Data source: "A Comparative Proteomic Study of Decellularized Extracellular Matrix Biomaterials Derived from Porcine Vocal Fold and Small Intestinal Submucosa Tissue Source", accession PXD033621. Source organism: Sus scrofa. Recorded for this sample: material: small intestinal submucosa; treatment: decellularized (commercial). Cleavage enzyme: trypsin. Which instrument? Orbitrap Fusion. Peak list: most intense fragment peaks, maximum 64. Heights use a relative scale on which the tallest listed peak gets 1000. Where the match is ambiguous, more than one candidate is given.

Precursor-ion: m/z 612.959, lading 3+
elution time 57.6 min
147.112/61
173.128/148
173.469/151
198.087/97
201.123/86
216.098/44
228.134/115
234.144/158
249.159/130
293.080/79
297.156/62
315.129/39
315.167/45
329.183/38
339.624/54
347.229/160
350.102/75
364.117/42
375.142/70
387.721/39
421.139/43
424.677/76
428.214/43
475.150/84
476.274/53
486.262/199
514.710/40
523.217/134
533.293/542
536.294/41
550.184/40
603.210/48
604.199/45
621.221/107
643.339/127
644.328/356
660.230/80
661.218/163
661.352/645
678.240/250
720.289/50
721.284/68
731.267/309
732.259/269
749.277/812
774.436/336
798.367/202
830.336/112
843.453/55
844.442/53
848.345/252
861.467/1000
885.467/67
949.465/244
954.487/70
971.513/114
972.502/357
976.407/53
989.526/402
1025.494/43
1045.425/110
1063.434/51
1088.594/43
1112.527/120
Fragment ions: 147.112 y1 +K; 234.144 y2 +S; 347.229 y3 +L; 476.274 y4 +E; 533.293 y5 +G; 661.352 y6 +Q; 774.436 y7 +I; 387.721 y7²⁺; 861.467 y8 +S; 989.526 y9 +Q; 1088.594 y10 +V; 621.221 b5; 678.240 b6 +G; 749.277 b7 +A; 848.345 b8 +V; 976.407 b9 +Q; 1063.434 b10 +S; 643.339 y6-H2O; 644.328 y6-NH3; 843.453 y8-H2O; 844.442 y8-NH3; 971.513 y9-H2O; 972.502 y9-NH3; 486.262 y9-H2O²⁺; 475.150 b4-NH3; 603.210 b5-H2O; 660.230 b6-H2O; 661.218 b6-NH3; 731.267 b7-H2O; 830.336 b8-H2O; 1045.425 b10-H2O; 721.284 a7; 173.128 int SI-CO; 198.087 int QS-H2O; 201.123 int SI; 216.098 int QS; 228.134 int VQ; 293.080 int EM(+31.99); 297.156 int VQS-H2O; 315.129 int QGE; 315.167 int VQS; 329.183 int QSI; 350.102 int M(+31.99)EG; 364.117 int AEM(+31.99); 421.139 int M(+31.99)EGA; 428.214 int IQGE
Call: QAEM(+31.99)EGAVQSIQGELSK
ID confidence: 0.85
PTMs: dioxidation on M4
Calculated mass: 1835.8571 Da
Explained intensity: 82%
Bonds covered: 12 of 16
Precursor neutral mass: 1835.855 Da
Order not shown by the fragments: Q1-E5